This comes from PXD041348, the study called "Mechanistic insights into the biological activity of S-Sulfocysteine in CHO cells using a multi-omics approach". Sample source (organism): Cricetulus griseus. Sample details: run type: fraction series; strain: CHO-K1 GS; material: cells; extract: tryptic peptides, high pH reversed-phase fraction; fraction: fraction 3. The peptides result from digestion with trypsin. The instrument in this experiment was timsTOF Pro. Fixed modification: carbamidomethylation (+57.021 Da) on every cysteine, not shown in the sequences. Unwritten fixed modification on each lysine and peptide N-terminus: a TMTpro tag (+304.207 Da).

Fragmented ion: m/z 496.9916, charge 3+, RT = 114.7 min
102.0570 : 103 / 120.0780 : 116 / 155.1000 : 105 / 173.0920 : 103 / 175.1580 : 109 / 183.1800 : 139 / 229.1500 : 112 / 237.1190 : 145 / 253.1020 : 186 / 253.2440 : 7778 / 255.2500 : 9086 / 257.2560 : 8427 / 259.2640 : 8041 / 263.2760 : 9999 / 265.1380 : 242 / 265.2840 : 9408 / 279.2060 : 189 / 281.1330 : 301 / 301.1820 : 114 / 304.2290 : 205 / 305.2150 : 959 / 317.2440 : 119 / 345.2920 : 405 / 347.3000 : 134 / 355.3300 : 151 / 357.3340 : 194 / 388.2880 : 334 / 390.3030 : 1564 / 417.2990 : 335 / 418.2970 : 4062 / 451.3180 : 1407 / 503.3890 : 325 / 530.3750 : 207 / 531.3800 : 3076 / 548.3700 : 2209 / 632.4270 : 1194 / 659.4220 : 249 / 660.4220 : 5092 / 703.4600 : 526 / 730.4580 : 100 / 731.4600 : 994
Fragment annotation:
305.2150,cleaved tag
390.3030,a1
418.2970,b1
451.3180,y1
503.3890,a2
531.3800,b2
548.3700,y2
632.4270,a3
660.4220,b3
703.4600,a4
731.4600,b4
Peptide: IIEAPIPK
Chance of being right: 99%
Modifications: only the fixed ones | Chemical formula: C58[13C]14H123N11[15N]4O17 | Monoisotopic mass: 1487.9572 Da | Precursor error: -2.9 ppm | Explained intensity: 27% | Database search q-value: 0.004 | Stretches of unproven order: P5-I6